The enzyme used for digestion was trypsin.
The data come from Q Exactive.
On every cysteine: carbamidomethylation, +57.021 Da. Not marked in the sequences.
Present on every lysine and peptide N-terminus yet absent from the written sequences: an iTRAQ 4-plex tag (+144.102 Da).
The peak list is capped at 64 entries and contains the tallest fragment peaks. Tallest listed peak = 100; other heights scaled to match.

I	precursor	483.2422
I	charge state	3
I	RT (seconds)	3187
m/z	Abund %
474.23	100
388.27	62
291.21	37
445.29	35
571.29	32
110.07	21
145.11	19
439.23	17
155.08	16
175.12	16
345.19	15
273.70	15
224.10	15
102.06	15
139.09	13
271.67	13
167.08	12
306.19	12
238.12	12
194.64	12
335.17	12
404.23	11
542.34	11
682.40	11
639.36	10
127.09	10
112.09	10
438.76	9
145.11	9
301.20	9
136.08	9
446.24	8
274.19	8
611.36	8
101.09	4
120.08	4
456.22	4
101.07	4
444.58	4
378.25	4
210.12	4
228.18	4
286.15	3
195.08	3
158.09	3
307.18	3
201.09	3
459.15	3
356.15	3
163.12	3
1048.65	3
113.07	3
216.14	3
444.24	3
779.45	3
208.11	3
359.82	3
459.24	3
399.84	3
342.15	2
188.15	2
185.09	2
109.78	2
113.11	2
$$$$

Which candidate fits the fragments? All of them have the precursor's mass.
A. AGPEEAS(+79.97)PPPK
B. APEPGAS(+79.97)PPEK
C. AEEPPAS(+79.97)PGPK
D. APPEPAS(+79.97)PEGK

C

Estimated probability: 99%
Peaks accounted for: Imm-E 102.06, int(PG-CO) 127.09, tag ion 145.11, int(PG) 155.08, a1 188.15, y2²⁺ 194.64, b1 216.14, y4²⁺ 271.67, y1-NH3 274.19, y1 291.21, y5-H3PO4²⁺ 306.19, b2 345.19, int(EEP) 356.15, y2 388.27, y8-H3PO4²⁺ 438.76, y3 445.29, a3 446.24, b3-H2O 456.22, b3 474.23, y4 542.34, b4 571.29, y5-H3PO4 611.36, y6-H3PO4 682.40, y7-H3PO4 779.45